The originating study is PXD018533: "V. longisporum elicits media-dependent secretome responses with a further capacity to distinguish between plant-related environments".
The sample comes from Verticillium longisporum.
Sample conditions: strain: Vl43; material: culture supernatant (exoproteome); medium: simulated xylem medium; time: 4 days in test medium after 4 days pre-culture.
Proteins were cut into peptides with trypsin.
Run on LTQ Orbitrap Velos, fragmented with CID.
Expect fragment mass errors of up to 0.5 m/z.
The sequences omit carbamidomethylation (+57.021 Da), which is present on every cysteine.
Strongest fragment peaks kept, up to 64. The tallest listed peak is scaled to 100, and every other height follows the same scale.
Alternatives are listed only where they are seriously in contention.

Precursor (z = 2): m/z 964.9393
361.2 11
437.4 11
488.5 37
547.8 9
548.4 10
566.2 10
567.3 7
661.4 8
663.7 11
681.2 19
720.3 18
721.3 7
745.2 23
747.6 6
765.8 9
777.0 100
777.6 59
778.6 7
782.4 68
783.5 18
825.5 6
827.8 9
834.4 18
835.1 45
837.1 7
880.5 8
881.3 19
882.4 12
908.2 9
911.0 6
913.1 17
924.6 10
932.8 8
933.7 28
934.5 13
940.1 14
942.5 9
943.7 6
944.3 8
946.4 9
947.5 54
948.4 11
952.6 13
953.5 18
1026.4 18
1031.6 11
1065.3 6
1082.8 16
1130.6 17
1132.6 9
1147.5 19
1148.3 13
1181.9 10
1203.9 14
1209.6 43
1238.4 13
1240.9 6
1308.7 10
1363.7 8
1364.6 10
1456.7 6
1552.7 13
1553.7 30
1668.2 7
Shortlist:
1. NFDPM(ox)VQEAVTDEYVR | 99%
PTMs: oxidation on M5; Precursor error: +1.0 ppm; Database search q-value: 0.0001
Assignments:
ion	m/z
y3	437.4
y4	566.2
y5	681.2
b6	720.3
b6 isotope	721.3
y13++	777.0
y6	782.4
y6 isotope	783.5
y14-H2O++	825.5
y14++	834.4
y7	881.3
y7 isotope	882.4
y15++	908.2
y8	952.6
b10	1147.5
b10 isotope	1148.3
y10	1209.6
y11	1308.7
b12	1363.7
y13	1552.7